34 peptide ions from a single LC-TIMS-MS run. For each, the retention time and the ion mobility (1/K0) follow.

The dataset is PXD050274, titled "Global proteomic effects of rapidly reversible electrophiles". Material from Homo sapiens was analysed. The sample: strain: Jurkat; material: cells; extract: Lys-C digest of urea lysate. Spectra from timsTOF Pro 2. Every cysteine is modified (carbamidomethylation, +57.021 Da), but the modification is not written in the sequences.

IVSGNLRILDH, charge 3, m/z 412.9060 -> 1/K0 0.725, RT 29.4 min
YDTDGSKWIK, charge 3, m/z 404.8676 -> 1/K0 0.751, RT 24.0 min
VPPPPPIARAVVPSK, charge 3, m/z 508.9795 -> 1/K0 0.822, RT 29.6 min
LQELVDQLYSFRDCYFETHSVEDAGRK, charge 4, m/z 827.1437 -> 1/K0 0.958, RT 39.8 min
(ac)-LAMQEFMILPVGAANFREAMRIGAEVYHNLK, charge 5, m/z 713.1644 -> 1/K0 0.913, RT 50.8 min
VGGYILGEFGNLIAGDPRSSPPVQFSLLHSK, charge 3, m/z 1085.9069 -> 1/K0 1.157, RT 47.1 min
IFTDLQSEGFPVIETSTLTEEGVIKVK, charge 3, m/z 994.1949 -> 1/K0 1.164, RT 44.9 min
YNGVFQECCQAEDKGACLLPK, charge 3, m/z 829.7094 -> 1/K0 0.923, RT 32.2 min
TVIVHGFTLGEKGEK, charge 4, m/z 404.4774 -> 1/K0 0.744, RT 27.0 min
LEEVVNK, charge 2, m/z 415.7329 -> 1/K0 0.731, RT 18.3 min
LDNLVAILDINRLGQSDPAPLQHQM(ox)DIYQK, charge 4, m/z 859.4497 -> 1/K0 1.001, RT 42.9 min
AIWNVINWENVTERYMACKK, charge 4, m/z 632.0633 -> 1/K0 0.829, RT 43.1 min
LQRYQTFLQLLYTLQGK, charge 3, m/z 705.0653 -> 1/K0 0.865, RT 49.2 min
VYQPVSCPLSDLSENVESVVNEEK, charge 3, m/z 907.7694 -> 1/K0 1.039, RT 44.8 min
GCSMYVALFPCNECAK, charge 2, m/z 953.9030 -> 1/K0 1.105, RT 38.2 min
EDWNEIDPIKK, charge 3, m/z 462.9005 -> 1/K0 0.735, RT 30.1 min
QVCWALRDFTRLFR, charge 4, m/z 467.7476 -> 1/K0 0.752, RT 42.8 min
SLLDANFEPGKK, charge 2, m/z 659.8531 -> 1/K0 0.948, RT 29.6 min
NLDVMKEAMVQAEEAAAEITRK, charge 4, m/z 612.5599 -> 1/K0 0.835, RT 47.7 min
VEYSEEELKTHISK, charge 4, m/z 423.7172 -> 1/K0 0.741, RT 23.2 min
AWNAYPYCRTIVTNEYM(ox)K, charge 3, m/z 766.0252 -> 1/K0 0.931, RT 31.6 min
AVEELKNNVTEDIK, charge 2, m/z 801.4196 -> 1/K0 1.036, RT 25.6 min
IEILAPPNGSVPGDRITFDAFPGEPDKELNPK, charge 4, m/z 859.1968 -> 1/K0 1.035, RT 40.2 min
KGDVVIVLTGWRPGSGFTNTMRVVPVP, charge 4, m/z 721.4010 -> 1/K0 0.985, RT 43.8 min
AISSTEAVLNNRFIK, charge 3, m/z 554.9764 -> 1/K0 0.814, RT 31.4 min
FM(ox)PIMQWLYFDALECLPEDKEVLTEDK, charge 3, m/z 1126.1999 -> 1/K0 1.088, RT 53.9 min
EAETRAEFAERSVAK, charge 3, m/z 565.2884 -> 1/K0 0.819, RT 19.2 min
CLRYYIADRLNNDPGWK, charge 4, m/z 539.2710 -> 1/K0 0.819, RT 31.4 min
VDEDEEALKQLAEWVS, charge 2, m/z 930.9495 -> 1/K0 1.076, RT 48.2 min
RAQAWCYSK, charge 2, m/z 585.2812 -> 1/K0 0.863, RT 19.3 min
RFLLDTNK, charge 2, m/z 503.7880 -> 1/K0 0.829, RT 25.1 min
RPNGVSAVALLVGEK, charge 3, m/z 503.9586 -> 1/K0 0.810, RT 34.4 min
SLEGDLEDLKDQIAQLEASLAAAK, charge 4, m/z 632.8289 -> 1/K0 0.885, RT 56.6 min
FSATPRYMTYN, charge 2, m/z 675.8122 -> 1/K0 0.933, RT 28.6 min